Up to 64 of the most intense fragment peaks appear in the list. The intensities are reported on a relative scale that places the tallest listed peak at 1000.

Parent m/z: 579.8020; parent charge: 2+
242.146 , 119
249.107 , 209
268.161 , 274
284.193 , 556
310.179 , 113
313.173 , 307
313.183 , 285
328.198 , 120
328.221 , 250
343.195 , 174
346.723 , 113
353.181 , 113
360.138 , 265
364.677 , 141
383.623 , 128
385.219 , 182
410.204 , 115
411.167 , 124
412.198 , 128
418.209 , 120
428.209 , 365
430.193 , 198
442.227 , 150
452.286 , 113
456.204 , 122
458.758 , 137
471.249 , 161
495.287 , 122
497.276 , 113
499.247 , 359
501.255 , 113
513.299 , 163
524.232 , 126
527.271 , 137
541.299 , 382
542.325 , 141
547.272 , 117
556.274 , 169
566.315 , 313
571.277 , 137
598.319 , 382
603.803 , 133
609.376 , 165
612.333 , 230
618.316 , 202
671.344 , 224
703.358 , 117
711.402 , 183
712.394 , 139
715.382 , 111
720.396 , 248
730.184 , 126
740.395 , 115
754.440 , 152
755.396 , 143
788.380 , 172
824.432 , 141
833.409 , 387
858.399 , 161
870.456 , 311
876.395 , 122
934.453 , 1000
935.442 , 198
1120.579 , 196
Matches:
1. GLIADAAVAQTE [75%]
Precursor neutral mass: 1157.589 Da
Marked peaks: 284.193 = b3, 541.299 = b6, 360.138 = y3-NH3, 612.333 = b7, 249.107 = y2, 430.193 = y4-H2O, 711.402 = b8, 513.299 = a6, 547.272 = y5

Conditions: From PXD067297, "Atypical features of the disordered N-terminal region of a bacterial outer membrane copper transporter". Taxonomy: Caulobacter vibrioides NA1000. The sample: strain: NA1000; medium: PYE. Proteolysis: trypsin. Acquisition was done on timsTOF Pro.